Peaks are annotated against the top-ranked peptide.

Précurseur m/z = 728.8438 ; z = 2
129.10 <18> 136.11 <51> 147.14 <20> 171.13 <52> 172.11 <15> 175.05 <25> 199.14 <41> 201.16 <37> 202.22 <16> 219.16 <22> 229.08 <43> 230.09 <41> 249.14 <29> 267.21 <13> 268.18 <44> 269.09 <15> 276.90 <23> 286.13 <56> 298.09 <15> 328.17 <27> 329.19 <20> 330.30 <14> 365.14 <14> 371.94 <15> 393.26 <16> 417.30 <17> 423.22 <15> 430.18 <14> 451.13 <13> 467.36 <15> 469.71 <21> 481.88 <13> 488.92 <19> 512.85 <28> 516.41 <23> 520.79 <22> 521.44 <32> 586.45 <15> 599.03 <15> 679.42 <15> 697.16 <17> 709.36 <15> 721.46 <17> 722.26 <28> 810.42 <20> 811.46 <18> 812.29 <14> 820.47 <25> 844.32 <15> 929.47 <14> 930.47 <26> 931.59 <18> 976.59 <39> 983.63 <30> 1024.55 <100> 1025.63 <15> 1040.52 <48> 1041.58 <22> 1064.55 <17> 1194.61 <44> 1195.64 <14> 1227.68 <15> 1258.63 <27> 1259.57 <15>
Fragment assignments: y1 +R at 175.05, y3 +YE at 467.36, y5 +EL at 709.36, y8 +PSM[+15.9949] at 1040.52, y8²⁺ at 520.79, y9²⁺ +M at 586.45, y10 +S at 1258.63, y11²⁺ +V at 679.42, b2 +VV at 199.14, b3 +S at 286.13, b4 +M at 417.30, b3-H2O at 268.18, a2 at 171.13, immonium Y at 136.11, y8+i at 1041.58, y10+i at 1259.57
Match: VVSMPSM[+15.9949]ELYER
Reliability: 98%
Mods: oxidation on M7
Formula: C62H101N15O21S2
Error: -0.5 ppm
From protein: Transketolase (Ccel_3415, B8I1R8)
Taxon: Ruminiclostridium cellulolyticum
Stretches of unproven order: P5-M7, E8-L9, Y10-E11

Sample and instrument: Proteins were cut into peptides with trypsin. Which instrument and fragmentation? LTQ Orbitrap Elite and HCD. Low-resolution MS/MS; allow 0.5 m/z on fragment masses.